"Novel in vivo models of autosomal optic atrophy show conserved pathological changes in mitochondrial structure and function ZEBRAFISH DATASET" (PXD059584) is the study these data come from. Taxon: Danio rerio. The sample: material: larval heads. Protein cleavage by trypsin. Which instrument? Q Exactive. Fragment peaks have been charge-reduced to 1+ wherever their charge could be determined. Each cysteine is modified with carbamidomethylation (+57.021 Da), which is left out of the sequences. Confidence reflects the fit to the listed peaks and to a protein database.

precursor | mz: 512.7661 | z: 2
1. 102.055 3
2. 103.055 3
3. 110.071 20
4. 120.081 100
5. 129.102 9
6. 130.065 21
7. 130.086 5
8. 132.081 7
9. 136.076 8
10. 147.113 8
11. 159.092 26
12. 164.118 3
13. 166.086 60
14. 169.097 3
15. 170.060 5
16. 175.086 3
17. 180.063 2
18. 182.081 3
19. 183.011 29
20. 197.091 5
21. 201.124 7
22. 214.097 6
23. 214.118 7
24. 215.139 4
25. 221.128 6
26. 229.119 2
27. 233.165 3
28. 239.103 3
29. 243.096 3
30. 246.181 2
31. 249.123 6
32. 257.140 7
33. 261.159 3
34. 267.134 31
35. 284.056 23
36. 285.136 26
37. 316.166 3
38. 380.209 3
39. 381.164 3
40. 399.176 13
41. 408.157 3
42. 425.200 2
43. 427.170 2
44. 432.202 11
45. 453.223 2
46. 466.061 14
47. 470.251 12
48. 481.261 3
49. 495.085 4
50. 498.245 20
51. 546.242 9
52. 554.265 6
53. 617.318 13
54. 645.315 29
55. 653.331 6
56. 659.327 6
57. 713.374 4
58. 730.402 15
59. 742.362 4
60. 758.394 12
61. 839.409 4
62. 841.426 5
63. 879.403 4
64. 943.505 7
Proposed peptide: VNFHFITF
Confidence: firm, 98%
Mods: none
Formula: C52H69N11O11
Monoisotopic mass: 1023.5178 Da
Mass error: -0.2 ppm
Share of listed intensity explained: 59%
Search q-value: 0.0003
Protein match: Ubiquitin carboxyl-terminal hydrolase (uchl1, Q7ZTI4)
Taxon: Danio rerio
Residues the ladder does not order: V1-N2, F3-H4
Interpreted peaks:
1. 102.055 3 = none
2. 103.055 3 = none
3. 110.071 20 = imm H
4. 120.081 100 = imm F
5. 129.102 9 = none
6. 130.065 21 = none
7. 130.086 5 = none
8. 132.081 7 = none
9. 136.076 8 = none
10. 147.113 8 = none
11. 159.092 26 = none
12. 164.118 3 = none
13. 166.086 60 = y1
14. 169.097 3 = none
15. 170.060 5 = none
16. 175.086 3 = none
17. 180.063 2 = none
18. 182.081 3 = none
19. 183.011 29 = none
20. 197.091 5 = b2-NH3
21. 201.124 7 = none
22. 214.097 6 = none
23. 214.118 7 = b2
24. 215.139 4 = internal IT
25. 221.128 6 = none
26. 229.119 2 = none
27. 233.165 3 = internal FI-CO
28. 239.103 3 = none
29. 243.096 3 = none
30. 246.181 2 = none
31. 249.123 6 = y2-H2O
32. 257.140 7 = internal FH-CO
33. 261.159 3 = internal FI
34. 267.134 31 = y2
35. 284.056 23 = none
36. 285.136 26 = internal FH
37. 316.166 3 = none
38. 380.209 3 = none
39. 381.164 3 = none
40. 399.176 13 = internal NFH
41. 408.157 3 = none
42. 425.200 2 = none
43. 427.170 2 = none
44. 432.202 11 = internal FHF
45. 453.223 2 = none
46. 466.061 14 = none
47. 470.251 12 = a4
48. 481.261 3 = none
49. 495.085 4 = none
50. 498.245 20 = b4
51. 546.242 9 = internal NFHF
52. 554.265 6 = none
53. 617.318 13 = a5
54. 645.315 29 = b5
55. 653.331 6 = none
56. 659.327 6 = none
57. 713.374 4 = none
58. 730.402 15 = a6
59. 742.362 4 = none
60. 758.394 12 = b6
61. 839.409 4 = none
62. 841.426 5 = none
63. 879.403 4 = none
64. 943.505 7 = none